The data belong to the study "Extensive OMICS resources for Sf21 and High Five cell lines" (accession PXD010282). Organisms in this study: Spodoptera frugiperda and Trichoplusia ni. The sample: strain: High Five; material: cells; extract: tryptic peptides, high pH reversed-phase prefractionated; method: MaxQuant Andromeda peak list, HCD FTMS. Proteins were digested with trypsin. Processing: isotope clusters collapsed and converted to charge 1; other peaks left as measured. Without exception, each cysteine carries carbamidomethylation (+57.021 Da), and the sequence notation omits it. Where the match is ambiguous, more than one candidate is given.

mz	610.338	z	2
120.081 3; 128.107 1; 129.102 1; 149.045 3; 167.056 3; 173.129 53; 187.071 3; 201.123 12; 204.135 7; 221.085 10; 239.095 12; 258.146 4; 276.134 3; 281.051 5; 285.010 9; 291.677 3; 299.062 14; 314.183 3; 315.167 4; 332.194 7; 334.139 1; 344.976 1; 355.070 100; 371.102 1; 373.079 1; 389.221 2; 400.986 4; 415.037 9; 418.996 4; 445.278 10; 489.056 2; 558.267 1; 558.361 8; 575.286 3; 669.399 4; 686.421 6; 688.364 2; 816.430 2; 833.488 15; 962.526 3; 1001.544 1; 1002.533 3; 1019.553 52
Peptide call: SIGEFQLLQGK
Match confidence: confident, 99%
PTMs: none; Formula: C55H90N14O17; Calculated monoisotopic mass: 1218.6608 Da; Share of listed intensity explained: 51%; Bond coverage: 8 of 10; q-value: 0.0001; Source protein: Isovaleryl-CoA dehydrogenase, mitochondrial (LOC113502401, A0A7E5WHB4); Residues: 310-320; Species: Trichoplusia ni
Peak identities:
- 173.129: a2
- 1019.553: y9
- 833.488: y7
- 201.123: b2
- 445.278: y4
- 558.361: y5
- 332.194: y3
- 204.135: y2
- 686.421: y6
- 258.146: b3
- 315.167: y3-NH3
- 669.399: y6-NH3
- 276.134: internal FQ
- 120.081: imm. F
- 1002.533: y9-NH3
- 962.526: y8
- 314.183: y3-H2O
- 187.071: internal GE
- 389.221: internal FQL
- 1001.544: y9-H2O
- 334.139: internal GEF
- 129.102: y1-H2O